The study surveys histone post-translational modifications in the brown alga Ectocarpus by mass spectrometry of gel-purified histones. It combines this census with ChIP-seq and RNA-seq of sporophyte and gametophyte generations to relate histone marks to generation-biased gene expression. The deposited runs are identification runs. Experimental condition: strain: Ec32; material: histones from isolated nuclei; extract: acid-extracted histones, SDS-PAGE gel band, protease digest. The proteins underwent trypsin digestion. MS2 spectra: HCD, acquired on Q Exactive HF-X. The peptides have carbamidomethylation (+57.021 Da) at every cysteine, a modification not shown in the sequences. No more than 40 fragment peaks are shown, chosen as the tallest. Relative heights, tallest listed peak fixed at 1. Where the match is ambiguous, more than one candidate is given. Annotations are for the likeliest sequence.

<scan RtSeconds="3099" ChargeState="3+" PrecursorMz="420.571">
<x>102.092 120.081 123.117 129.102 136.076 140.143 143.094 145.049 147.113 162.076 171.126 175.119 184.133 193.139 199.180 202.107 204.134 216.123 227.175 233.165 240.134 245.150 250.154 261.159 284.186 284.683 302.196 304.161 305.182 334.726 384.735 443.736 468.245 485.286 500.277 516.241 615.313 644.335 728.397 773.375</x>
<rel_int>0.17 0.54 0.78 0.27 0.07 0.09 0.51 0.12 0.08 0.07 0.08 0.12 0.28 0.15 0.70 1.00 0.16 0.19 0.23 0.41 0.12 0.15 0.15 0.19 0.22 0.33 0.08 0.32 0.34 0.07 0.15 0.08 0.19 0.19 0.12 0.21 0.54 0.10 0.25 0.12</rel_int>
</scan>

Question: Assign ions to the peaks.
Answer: 175.119 y1 +R | 304.161 y2 +E | 516.241 y4 +PD | 644.335 y5 +K | 773.375 y6 +E | 443.736 y7²⁺ +L | 500.277 y8²⁺ +L | 261.159 b2 +LF | 233.165 a2 | 120.081 immonium F

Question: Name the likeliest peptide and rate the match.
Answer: LFLLEKPDER
Certainty: 99%
Probably co-isolated: ILFYTGK (2+), giving 147.113 y1 | 204.134 y2 | 227.175 b2 | 305.182 y3 | 468.245 y4 | 615.313 y5 | 728.397 y6